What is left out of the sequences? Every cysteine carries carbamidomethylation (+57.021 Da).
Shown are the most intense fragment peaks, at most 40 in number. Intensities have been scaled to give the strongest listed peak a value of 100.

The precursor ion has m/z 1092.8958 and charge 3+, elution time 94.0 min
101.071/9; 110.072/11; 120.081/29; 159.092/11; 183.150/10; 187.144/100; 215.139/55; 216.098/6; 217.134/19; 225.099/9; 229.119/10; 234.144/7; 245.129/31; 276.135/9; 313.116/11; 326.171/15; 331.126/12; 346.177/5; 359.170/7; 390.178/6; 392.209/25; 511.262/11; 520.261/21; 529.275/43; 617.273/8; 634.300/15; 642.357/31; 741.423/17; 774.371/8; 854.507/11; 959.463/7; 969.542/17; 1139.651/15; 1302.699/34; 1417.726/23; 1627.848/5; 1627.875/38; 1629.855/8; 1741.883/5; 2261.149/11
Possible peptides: {"TIIDNTWATPFFQNPIDYGIDIVIHSASK": "99%"}
Modified residues: none; Chemical formula: C152H226N36O45; Mass error: +4.7 ppm; Share of listed intensity explained: 91%; Bonds covered: 14 of 28; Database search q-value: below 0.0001; Source protein: Aminotransferase class I/II-fold pyridoxal phosphate-dependent enzyme (FUT82_05765, A0AAE6IUN4); Residues: 183-211; Neutral mass: 3275.666 Da; Order not fixed by the main ion series: T1-I2, I3-T9, P10-Q13, P15-I16, G19-I20, S26-A27, S28-K29
Annotation: y_2 at 234.144, y_4 at 392.209, y_5 at 529.275, y_6 at 642.357, y_7 at 741.423, y_8 at 854.507, y_9 at 969.542, y_11 at 1139.651, y_12 at 1302.699, y_13 at 1417.726, y_15 at 1627.875, y_16 at 1741.883, y_20 at 2261.149, b_2 at 215.139, y_5-H2O at 511.262, a_2 at 187.144, int NT at 216.098, int PF-CO at 217.134, int HS at 225.099, int ID at 229.119, int PF at 245.129, int FQ at 276.135, int DNT-H2O at 313.116, int PID at 326.171, int DNT at 331.126, int TPF at 346.177, int TWA at 359.170, int FQN at 390.178, int PFFQN at 634.300, Imm-Q at 101.071, Imm-H at 110.072, Imm-F at 120.081, Imm-W at 159.092

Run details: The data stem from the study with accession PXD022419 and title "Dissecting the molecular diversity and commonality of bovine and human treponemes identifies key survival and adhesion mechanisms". The sample: material: cell pellet. The proteins were cleaved with trypsin. Instrument of acquisition: Q Exactive.